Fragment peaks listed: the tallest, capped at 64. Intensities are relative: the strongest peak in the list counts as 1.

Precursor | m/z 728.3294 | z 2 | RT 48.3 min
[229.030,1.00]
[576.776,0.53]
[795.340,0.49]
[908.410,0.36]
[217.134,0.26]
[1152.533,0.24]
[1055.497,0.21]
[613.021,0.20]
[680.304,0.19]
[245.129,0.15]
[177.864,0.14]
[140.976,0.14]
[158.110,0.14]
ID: ESSPFIN[Deamidated]STDTEK, highly likely
PTMs: deamidation on N7
Theoretical neutral mass: 1454.6413 Da
Mass error: +2.0 ppm
Bonds covered: 5 of 12
Ion assignments: y10(2+) = 576.776 | y7 = 795.340 | y8 = 908.410 | int PF-CO = 217.134 | y10 = 1152.533 | y9 = 1055.497 | y6 = 680.304 | int PF = 245.129

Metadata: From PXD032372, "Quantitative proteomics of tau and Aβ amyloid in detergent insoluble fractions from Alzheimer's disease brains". organism=Homo sapiens. Proteolytic enzyme: trypsin. Tandem mass spectra were obtained on Orbitrap Eclipse by means of HCD fragmentation.